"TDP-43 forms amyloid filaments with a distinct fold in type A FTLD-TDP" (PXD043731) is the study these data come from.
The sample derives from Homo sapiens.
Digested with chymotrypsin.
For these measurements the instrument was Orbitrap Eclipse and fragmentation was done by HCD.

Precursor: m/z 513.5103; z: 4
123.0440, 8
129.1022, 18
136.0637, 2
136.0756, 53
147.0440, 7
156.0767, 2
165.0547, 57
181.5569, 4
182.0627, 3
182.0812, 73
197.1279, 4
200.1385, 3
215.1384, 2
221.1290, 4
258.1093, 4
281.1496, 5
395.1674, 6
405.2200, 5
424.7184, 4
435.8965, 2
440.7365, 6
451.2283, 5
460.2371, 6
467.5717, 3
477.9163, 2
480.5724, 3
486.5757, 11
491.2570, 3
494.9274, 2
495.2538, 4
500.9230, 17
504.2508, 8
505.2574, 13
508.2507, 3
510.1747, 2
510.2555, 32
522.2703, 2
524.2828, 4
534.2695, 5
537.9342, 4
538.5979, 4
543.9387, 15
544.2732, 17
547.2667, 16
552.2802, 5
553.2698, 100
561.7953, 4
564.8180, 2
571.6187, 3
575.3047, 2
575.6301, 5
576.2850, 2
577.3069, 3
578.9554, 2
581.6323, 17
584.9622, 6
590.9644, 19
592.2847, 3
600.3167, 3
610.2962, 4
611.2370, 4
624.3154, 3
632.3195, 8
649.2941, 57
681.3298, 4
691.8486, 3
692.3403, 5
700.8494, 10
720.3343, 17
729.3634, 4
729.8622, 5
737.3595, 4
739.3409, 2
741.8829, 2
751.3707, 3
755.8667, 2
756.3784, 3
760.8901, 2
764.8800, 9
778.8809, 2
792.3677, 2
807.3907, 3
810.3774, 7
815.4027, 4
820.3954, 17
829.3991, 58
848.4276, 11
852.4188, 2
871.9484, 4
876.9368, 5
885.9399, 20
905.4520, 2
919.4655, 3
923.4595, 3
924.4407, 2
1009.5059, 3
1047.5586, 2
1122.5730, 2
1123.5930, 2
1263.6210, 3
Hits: {"TFREN(deam)AKAKTDHGAEIVY": "99%"}
Formula: C90H139N25O30 | Mass error: +0.1 ppm | Matched intensity: 62% | Backbone bonds with an ion: 14 of 17 | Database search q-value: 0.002 | Observed mass: 2050.012 Da
Matched peaks: 136.0756 [Imm-Y], 182.0812 [y1], 200.1385 [internal AK], 221.1290 [a2], 258.1093 [internal GAE], 281.1496 [y2], 395.1674 [internal HGAE], 405.2200 [b3], 424.7184 [b7^2+], 451.2283 [b8-H2O^2+], 460.2371 [b8^2+], 467.5717 [b12^3+], 486.5757 [b13^3+], 510.2555 [b14^3+], 524.2828 [b9^2+], 534.2695 [b4], 553.2698 [b15^3+], 590.9644 [b16^3+], 632.3195 [b11^2+], 649.2941 [b5], 691.8486 [b12-H2O^2+], 692.3403 [b12-NH3^2+], 700.8494 [b12^2+], 720.3343 [b6], 729.3634 [b13^2+], 729.8622 [b13^2+ isotope], 755.8667 [b14-H2O^2+], 764.8800 [b14^2+], 820.3954 [b15-H2O^2+], 829.3991 [b15^2+], 848.4276 [b7], 876.9368 [b16-H2O^2+], 885.9399 [b16^2+], 919.4655 [b8], 1047.5586 [b9]